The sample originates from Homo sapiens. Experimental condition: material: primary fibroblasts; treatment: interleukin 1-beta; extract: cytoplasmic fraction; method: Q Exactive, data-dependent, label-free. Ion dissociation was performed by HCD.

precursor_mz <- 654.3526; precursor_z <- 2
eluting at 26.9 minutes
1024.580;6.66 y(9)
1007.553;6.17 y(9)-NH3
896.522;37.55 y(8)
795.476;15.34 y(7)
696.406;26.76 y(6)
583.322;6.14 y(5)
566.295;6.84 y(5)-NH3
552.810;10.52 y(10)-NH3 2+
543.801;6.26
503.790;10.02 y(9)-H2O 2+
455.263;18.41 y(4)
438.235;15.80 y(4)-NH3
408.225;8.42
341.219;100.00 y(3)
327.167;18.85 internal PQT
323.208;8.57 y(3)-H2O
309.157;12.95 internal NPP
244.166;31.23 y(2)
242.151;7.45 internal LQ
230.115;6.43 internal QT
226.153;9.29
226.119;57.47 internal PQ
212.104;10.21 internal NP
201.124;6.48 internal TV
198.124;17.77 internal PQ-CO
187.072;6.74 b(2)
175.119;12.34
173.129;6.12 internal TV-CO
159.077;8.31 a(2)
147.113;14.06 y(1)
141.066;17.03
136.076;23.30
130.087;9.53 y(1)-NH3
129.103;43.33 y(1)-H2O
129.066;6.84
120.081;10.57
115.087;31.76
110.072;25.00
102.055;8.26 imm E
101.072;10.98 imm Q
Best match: GEPQTVLQNPPK
Assignment confidence: 99%
Not ruled out: -
Mass error: +1.9 ppm
Backbone bonds with an ion: 10 of 11
Protein: Myoferlin (MYOF, Q9NZM1)
Residues: 1199-1210
Neutral mass: 1306.691 Da
Order not fixed by the main ion series: G1-E2